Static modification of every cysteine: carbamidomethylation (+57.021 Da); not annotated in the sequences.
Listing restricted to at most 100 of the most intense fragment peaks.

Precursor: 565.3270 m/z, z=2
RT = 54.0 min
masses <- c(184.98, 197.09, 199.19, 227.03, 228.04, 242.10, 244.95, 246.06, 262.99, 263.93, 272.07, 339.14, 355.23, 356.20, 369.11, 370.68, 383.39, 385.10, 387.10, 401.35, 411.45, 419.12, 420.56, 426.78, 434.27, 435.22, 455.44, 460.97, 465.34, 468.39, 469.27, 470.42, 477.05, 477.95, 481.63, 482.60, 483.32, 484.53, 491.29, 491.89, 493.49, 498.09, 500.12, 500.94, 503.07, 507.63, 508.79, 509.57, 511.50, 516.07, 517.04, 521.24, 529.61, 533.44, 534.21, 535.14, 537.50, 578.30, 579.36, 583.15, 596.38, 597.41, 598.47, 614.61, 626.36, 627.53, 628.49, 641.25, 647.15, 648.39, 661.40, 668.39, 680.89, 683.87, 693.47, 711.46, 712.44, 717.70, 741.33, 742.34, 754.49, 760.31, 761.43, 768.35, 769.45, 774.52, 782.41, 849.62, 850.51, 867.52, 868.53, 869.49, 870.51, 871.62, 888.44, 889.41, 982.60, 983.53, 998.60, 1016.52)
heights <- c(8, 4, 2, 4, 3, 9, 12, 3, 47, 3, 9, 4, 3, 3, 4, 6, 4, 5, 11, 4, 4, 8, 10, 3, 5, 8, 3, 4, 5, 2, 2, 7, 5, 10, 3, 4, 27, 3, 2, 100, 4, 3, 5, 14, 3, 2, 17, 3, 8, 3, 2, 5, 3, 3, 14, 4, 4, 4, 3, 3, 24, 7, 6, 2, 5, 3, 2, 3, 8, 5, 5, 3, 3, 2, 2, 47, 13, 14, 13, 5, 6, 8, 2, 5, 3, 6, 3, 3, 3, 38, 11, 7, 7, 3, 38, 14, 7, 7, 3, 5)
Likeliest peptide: IKKLIDGVDE (confidence 0.99)
PTMs: none
Chemical formula: C50H88N12O17
Cleavages seen: 9 of 9
Species: Schizosaccharomyces pombe
Observed mass: 1128.639 Da
Order not fixed by the main ion series: none
Peak labels:
491.89	b9++
711.46	b6
262.99	y2
888.44	y8
867.52	b8
483.32	b4
596.38	b5
508.79	y9++
534.21	y5
889.41	y8 13C
712.44	b6 13C
244.95	y2-H2O
868.53	b8 13C
242.10	b2
647.15	y6
760.31	y7
419.12	y4
597.41	b5 13C
982.60	b9
465.34	b4-H2O
768.35	b7
1016.52	y9
535.14	y5 13C
850.51	b8-NH3
769.45	b7 13C
693.47	b6-H2O
761.43	y7 13C

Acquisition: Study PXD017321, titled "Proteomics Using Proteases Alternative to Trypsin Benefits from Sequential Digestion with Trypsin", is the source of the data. Sample from Schizosaccharomyces pombe OY26. Conditions of this sample: strain: oy26; material: whole cell lysate; extract: in-gel digest with GluC. Proteolysis: Glu-C. The peptide ions were fragmented by CID; the mass spectrometer was LTQ Orbitrap Elite. Fragment m/z values are accurate only to about 0.5.